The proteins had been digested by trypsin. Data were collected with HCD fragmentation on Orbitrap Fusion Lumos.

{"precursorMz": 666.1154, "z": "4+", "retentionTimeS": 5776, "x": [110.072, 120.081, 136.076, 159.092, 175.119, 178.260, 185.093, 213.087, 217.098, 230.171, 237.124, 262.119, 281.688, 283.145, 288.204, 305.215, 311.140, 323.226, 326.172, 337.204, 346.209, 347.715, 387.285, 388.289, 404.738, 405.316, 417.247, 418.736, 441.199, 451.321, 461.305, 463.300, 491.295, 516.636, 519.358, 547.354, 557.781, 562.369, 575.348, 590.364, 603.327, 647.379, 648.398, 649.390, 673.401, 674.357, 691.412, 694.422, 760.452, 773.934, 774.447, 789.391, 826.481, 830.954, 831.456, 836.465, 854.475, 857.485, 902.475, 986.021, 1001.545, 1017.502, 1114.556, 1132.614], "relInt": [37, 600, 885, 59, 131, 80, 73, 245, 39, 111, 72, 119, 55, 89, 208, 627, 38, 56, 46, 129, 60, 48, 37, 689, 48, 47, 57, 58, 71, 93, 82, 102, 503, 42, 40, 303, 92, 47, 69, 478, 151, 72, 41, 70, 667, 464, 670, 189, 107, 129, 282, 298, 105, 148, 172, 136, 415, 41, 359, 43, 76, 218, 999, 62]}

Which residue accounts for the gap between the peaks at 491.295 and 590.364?
The interval measures 99.069 and matches valine (V), residue mass 99.068.

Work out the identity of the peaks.
175.119 [y_1 +R] | 288.204 [y_2 +L] | 417.247 [y_3 +E] | 603.327 [y_4 +W] | 674.357 [y_5 +A] | 789.391 [y_6 +D] | 902.475 [y_7 +I] | 1017.502 [y_8 +D] | 1114.556 [y_9 +P] | 557.781 [y_9(2+)] | 773.934 [y_10(2+) +K(+304.21)] | 830.954 [y_11(2+) +N] | 986.021 [y_13(2+) +YF] | 491.295 [b_1 +(+304.21)-W] | 590.364 [b_2 +V] | 691.412 [b_3 +T] | 854.475 [b_4 +Y] | 1001.545 [b_5 +F] | 774.447 [b_7(2+) +NK(+304.21)] | 673.401 [b_3-18] | 836.465 [b_4-18] | 463.300 [a_1] | 562.369 [a_2] | 826.481 [a_4] | 185.093 [int(PD-28)] | 213.087 [int(PD)] | 262.119 [int(FN)] | 283.145 [int(YF-28)] | 311.140 [int(YF)] | 326.172 [int(PDI)] | 441.199 [int(PDID)] | 519.358 [int(NK(+304.21)-28)] | 547.354 [int(NK(+304.21))] | 694.422 [int(FNK(+304.21))] | 857.485 [int(YFNK(+304.21))] | 120.081 [immonium F] | 136.076 [immonium Y] | 159.092 [immonium W] | 305.215 [intact tag] | 831.456 [y_11(2+)+i]

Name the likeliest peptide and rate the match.
1) (+304.21)-WVTYFNK(+304.21)PDIDAWELR (prob. 99%)

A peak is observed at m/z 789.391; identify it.
That peak, m/z 789.391, is y_6: the last 6 residues (DAWELR), charge 1+.

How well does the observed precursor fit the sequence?
The calculated value is m/z 666.1135, and the resulting error is +2.9 ppm.